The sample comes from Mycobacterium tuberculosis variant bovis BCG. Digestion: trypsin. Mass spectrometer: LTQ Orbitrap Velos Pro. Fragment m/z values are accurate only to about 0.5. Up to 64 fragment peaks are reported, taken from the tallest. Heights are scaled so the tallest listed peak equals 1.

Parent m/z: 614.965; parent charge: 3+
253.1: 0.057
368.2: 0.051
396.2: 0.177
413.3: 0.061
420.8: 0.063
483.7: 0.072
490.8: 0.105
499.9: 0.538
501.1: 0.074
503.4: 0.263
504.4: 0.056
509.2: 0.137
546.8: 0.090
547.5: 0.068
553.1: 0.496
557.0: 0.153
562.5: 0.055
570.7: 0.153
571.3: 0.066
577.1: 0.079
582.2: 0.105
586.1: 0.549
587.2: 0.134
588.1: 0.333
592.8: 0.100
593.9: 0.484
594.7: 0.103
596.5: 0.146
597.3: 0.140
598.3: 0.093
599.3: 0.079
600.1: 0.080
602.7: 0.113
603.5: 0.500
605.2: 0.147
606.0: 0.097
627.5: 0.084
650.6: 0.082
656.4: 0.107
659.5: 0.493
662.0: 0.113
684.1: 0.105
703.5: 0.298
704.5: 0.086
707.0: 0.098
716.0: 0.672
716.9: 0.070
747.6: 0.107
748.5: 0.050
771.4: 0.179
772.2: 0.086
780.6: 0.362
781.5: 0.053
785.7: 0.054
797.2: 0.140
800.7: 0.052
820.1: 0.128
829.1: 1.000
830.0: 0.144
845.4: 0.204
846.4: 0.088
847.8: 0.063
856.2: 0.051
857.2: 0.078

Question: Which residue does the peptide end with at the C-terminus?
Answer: Arginine, i.e. R.

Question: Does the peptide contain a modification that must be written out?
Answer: The answer is yes: oxidation on M5.

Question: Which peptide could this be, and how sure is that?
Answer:
1. WPELM(+15.99)GDTGHSLGTGLR, 0.99

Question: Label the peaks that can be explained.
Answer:
b3	413.3
y8^2	420.8
y10^2	499.9
y5	503.4
y5+i	504.4
y16^3	553.1
b10^2	570.7
y12^2	586.1
y13^2	659.5
b12-H2O^2	662.0
y7	703.5
y7+i	704.5
y14^2	716.0
y15^2	780.6
y16^2	829.1
b7	845.4
b7+i	846.4